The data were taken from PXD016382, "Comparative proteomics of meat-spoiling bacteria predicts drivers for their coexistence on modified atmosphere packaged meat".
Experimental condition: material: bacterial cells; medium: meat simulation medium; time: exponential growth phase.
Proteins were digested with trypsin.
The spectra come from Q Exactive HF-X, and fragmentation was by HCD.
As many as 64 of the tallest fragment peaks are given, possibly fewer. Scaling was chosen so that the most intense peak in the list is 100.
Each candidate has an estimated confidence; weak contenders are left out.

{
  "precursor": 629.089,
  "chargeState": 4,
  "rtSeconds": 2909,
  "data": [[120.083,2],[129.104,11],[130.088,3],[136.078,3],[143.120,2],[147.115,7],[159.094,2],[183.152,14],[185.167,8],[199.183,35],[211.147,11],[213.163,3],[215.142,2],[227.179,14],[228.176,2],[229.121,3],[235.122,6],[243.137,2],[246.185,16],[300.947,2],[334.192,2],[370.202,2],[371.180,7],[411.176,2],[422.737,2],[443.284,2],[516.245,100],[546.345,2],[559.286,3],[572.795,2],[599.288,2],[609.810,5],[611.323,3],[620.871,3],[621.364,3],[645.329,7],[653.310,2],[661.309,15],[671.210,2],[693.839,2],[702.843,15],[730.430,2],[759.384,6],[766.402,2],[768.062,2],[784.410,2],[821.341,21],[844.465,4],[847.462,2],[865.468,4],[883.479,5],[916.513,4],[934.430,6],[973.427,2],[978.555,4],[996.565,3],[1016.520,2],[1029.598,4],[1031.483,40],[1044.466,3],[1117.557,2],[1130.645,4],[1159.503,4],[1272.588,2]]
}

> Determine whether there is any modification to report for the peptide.
Negative.

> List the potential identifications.
1. VIPHVYSSIIDATTGDTRPEDVK [0.99]

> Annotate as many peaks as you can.
y1: 147.115
y2: 246.185
y7: 844.465
y7(2+): 422.737
y9: 1016.520
y10: 1117.557
y10(2+): 559.286
y11(2+): 609.810
y12(2+): 645.329
y13(2+): 702.843
y14(2+): 759.384
b2: 213.163
b5: 546.345
b8: 883.479
b9: 996.565
y1-H2O: 129.104
y1-NH3: 130.088
y2-H2O: 228.176
y13-H2O(2+): 693.839
b8-H2O: 865.468
b9-H2O: 978.555
a2: 185.167
internal PHV: 334.192
Y immonium: 136.078

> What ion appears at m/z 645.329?
It is y12(2+) at m/z 645.329: the last 12 residues (ATTGDTRPEDVK), charge 2+.

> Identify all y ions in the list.
y1, y2, y7, y9, y10, y11, y12, y13 and y14.